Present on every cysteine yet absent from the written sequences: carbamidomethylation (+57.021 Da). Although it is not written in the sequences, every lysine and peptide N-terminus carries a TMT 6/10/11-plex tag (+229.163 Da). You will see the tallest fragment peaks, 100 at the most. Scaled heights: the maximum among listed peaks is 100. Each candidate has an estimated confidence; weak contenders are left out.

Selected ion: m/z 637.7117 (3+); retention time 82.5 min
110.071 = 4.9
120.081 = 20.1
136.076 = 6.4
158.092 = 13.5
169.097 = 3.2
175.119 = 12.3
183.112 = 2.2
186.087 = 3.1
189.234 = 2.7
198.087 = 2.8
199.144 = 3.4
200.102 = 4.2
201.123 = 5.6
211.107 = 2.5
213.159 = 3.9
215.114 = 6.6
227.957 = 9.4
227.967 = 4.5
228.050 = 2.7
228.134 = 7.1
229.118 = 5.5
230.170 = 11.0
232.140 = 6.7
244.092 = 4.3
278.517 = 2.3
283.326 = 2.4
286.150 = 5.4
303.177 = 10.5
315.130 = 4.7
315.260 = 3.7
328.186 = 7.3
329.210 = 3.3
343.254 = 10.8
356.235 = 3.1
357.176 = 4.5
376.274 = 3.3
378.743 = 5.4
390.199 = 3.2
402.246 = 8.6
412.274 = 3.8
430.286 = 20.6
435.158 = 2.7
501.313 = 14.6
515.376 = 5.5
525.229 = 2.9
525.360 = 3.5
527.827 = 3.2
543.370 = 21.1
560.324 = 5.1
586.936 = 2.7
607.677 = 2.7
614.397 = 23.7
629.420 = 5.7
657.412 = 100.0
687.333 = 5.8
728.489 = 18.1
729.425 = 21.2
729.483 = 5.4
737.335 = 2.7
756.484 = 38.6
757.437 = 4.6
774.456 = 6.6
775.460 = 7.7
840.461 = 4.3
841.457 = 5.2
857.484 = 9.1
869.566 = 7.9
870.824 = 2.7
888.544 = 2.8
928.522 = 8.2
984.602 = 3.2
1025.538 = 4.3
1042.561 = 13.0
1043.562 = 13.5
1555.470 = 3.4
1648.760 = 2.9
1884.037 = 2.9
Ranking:
1. ISINVLNAQDIVVAGR	near certain
Molecular formula: C81[13C]4H148N23[15N]O25
Calculated mass: 1910.1152 Da
Mass error: -1.0 ppm
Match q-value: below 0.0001
Observed mass: 1910.113 Da
Order taken from the database: none
Peaks accounted for:
mz,ion
175.119,y1+
232.140,y2+
303.177,y3+
402.246,y4+
501.313,y5+
614.397,y6+
729.425,y7+
857.484,y8+
928.522,y9+
1042.561,y10+
343.254,b1+
430.286,b2+
543.370,b3+
657.412,b4+
756.484,b5+
869.566,b6+
158.092,y1-NH3+
215.114,y2-NH3+
286.150,y3-NH3+
840.461,y8-NH3+
1025.538,y10-NH3+
412.274,b2-H2O+
525.360,b3-H2O+
315.260,a1+
515.376,a3+
629.420,a4+
728.489,a5+
183.112,internal SI-H2O
186.087,internal NA
199.144,internal VV
200.102,internal AQ
201.123,internal SI
213.159,internal VL
228.134,internal IN
229.118,internal DI
244.092,internal QD
315.130,internal AQD
328.186,internal DIV
357.176,internal QDI
230.170,tag ion
1043.562,y10+ isotope

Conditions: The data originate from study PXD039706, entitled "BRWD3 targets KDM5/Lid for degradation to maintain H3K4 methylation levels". Material from Drosophila melanogaster was analysed. Sample details: material: embryos; time: 18-24 h after egg laying; extract: anti-HA immunoprecipitation; mixed conditions: BRWD3-HA IP and Oregon-R control IP, 3 replicates each. Enzymatic digestion was performed using trypsin. Spectra from Orbitrap Fusion, fragmentation method HCD.